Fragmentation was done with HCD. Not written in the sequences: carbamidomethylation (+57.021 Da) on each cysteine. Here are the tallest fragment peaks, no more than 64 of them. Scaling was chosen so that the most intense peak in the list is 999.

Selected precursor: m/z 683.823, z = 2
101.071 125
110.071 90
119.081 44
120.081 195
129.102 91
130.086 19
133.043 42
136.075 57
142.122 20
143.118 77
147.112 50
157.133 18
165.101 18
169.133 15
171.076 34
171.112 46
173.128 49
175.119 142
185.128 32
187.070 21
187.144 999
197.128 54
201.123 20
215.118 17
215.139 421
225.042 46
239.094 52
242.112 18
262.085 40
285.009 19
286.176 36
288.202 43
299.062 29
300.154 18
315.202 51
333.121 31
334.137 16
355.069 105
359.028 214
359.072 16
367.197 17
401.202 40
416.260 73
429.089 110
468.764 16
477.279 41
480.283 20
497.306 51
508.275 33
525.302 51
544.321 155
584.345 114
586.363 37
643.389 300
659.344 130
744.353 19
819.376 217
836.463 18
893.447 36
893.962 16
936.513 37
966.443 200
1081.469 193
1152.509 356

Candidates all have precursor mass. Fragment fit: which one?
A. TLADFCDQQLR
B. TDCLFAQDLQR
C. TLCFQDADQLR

It is A, TLADFCDQQLR. The b and y ion matches total 12 for A, 3 for B and 5 for C.

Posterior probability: 99%
Ion assignments: 101.07 imm Q; 120.08 imm F; 133.04 imm C(cam); 157.13 internal LA-28; 175.12 y1; 185.13 internal LA; 187.07 internal AD; 187.14 a2; 197.13 b2-18; 215.14 b2; 286.18 b3; 288.20 y2; 300.15 internal LAD; 334.14 internal ADF; 401.20 b4; 416.26 y3; 544.32 y4; 659.34 y5; 819.38 y6; 966.44 y7; 1081.47 y8; 1152.51 y9